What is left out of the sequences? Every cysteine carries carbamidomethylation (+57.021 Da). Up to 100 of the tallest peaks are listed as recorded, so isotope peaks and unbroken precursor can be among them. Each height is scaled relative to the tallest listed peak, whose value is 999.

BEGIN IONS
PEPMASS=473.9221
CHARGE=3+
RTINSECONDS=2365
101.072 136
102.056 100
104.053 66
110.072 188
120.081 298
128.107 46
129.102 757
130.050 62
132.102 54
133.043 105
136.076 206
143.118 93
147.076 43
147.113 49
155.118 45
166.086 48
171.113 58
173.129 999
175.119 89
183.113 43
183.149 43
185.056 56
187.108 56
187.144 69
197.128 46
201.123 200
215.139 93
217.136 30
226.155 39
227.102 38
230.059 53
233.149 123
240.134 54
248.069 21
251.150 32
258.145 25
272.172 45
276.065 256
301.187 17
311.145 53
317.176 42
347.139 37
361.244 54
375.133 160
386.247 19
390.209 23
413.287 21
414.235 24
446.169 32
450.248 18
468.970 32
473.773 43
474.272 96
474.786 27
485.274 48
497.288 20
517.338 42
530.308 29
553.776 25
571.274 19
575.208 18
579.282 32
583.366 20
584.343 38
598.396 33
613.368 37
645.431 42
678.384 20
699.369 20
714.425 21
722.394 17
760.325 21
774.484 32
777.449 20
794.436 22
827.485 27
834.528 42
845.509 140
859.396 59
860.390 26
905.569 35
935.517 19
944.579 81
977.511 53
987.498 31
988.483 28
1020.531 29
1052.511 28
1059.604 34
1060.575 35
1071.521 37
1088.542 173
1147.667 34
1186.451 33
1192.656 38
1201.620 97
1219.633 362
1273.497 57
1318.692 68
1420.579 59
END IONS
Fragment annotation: 132.102 y1; 233.149 y2; 361.244 y3; 517.338 y5; 645.431 y6; 774.484 y7; 845.509 y8; 944.579 y9; 1059.604 y10; 530.308 y10^2; 1219.633 y11; 1318.692 y12; 201.123 b2; 215.139 y2-H2O; 827.485 y8-H2O; 1201.620 y11-H2O; 183.113 b2-H2O; 173.129 a2; 375.133 int VCD; 413.287 int KGVK; 414.235 int EKGV; 446.169 int CDVA; 102.056 imm E; 133.043 imm C(cam)
Proposed peptide: TVCDVAEKGVKTL
Probability correct: 99%
Competing matches: -
Calculated mass: 1418.7439 Da | Precursor error: +0.4 ppm | Explained intensity: 39% | Bonds covered: 11 of 12 | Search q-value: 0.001 | Protein's organism: Mus musculus | Neutral mass: 1418.744 Da

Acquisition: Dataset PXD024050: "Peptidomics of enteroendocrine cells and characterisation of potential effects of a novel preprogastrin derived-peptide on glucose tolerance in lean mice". Source organism: Mus musculus. No protease was used to prepare these peptides. The mass spectrometer was Q Exactive.